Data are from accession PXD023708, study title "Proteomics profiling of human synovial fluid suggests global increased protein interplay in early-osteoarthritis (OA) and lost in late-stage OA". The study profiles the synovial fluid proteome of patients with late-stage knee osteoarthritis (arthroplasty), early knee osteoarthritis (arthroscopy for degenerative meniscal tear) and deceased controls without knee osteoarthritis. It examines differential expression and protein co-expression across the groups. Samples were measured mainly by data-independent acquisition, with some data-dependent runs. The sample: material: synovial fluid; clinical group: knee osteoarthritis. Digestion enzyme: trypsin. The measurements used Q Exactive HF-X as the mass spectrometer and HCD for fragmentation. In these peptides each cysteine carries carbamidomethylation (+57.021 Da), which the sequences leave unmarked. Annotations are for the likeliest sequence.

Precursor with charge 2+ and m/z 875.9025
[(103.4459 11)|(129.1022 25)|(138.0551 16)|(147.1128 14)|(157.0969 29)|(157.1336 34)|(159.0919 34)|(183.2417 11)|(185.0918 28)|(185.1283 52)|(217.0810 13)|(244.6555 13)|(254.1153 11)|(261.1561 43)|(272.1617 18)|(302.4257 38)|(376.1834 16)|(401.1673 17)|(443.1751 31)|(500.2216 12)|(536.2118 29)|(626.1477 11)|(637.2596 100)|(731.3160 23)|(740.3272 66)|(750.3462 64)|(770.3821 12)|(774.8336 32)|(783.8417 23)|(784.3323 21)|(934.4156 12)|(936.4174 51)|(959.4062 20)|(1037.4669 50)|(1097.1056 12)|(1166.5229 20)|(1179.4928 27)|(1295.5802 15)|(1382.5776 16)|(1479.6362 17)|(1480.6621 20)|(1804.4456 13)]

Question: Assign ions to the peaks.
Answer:
y5 637.2596
y12++ 740.3272
y6 750.3462
b2 185.1283
y7 936.4174
y8 1037.4669
y2 261.1561
a2 157.1336
imm W 159.0919
y13-H2O++ 774.8336
internal-PSEE 443.1751
y4 536.2118
internal-SP-CO 157.0969
internal-SP 185.0918
y1-H2O 129.1022
y13++ 783.8417
y12-H2O++ 731.3160
y9 1166.5229
b3 272.1617
y12 1479.6362
internal-SPSE 401.1673
y11 1382.5776
y3 376.1834
y10 1295.5802
y1 147.1128
internal-SE 217.0810

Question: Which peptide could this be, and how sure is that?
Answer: LASPSEETWITCDNK
Certainty: very strong
Lower-ranked matches: none

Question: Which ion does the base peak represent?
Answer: At m/z 637.2596: y5, corresponding to the last 5 residues (TCDNK), charge 1+.

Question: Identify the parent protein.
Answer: Scavenger receptor cysteine-rich type 1 protein M130 (CD163, Q86VB7), residues 914 to 928.